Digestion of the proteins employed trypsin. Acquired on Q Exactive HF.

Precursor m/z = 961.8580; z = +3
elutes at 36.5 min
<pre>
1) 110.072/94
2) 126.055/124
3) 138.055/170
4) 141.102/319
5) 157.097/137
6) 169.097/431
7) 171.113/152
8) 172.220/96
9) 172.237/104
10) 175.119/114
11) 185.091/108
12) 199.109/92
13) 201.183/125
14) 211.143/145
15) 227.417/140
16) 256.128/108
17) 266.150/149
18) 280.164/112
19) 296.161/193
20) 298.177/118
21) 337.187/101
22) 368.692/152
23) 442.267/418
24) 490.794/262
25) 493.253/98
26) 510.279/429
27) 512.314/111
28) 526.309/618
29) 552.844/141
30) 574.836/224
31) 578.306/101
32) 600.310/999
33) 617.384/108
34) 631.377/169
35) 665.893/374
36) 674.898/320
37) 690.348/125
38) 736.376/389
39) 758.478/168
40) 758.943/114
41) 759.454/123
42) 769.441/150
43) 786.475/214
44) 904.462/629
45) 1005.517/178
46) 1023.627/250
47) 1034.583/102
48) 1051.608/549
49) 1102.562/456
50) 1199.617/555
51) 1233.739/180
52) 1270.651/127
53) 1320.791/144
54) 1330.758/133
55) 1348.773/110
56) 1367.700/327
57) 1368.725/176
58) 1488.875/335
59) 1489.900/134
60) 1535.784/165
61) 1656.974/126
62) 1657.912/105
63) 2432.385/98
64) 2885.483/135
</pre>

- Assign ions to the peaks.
  175.12 (y1 +R), 510.28 (y4 +PHT), 736.38 (y6 +PE), 368.69 (y6²⁺), 904.46 (y8 +PA), 1005.52 (y9 +T), 1102.56 (y10 +P), 1199.62 (y11 +P), 600.31 (y11²⁺), 1270.65 (y12 +A), 1367.70 (y13 +P), 1535.78 (y15 +PA), 786.48 (b4), 442.27 (b5²⁺ +P), 490.79 (b6²⁺ +P), 1051.61 (b7 +A), 526.31 (b7²⁺), 574.84 (b8²⁺ +P), 631.38 (b9²⁺ +L), 1348.77 (b10 +S), 674.90 (b10²⁺), 758.94 (b12²⁺ +PA), 493.25 (y4-NH3), 280.16 (b2-NH3²⁺), 769.44 (b4-NH3), 1034.58 (b7-NH3), 1330.76 (b10-H2O), 665.89 (b10-H2O²⁺), 758.48 (a4), 1023.63 (a7), 1320.79 (a10), 141.10 (int(PA-CO)), 157.10 (int(SP-CO)), 169.10 (int(PA)), 171.11 (int(PT-CO)), 185.09 (int(SP)), 199.11 (int(PT)), 211.14 (int(PL)), 256.13 (int(SPA)), 266.15 (int(PPA)), 296.16 (int(PPT)), 298.18 (int(PLS)), 337.19 (int(PAPA)), 110.07 (imm(H))

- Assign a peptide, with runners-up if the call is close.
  {"[+304.2054]-DRPLPPAPLSPAPAPPTPAPEPHTR": "99%"}

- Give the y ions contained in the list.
  y1, y4, y6, y8, y9, y10, y11, y12, y13 and y15.